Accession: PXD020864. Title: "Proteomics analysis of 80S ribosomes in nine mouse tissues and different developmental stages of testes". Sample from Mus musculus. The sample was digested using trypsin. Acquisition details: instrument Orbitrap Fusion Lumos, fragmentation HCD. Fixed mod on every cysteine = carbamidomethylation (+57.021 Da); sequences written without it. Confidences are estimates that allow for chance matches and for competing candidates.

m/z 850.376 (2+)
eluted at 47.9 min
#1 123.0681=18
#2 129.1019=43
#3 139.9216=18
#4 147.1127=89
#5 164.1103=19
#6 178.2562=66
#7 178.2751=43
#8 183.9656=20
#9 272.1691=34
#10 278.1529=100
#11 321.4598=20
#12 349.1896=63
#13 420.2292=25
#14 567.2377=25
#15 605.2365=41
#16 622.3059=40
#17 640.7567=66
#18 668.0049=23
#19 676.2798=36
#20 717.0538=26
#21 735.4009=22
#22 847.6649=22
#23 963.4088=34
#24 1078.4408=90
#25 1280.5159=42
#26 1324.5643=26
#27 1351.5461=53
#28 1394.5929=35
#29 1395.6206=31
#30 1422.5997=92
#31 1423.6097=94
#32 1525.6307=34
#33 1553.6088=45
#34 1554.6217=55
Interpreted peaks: y1 at 147.11, y2 at 278.15, y3 at 349.19, y4 at 420.23, y6 at 622.31, b8 at 963.41, b9 at 1078.44, b10 2+ at 605.24, b11 at 1280.52, b11 2+ at 640.76, b12 at 1351.55, b12 2+ at 676.28, b13 at 1422.60, b14 at 1553.61, y1-H2O at 129.10, a13 at 1394.59, a14 at 1525.63, b13 13C at 1423.61, b14 13C at 1554.62
Proposed sequence: AEQAERYDDMAAAMK
Confidence: 99%
Runners-up: none
Modified residues: none; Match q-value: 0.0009; Order not shown by the fragments: A1-D8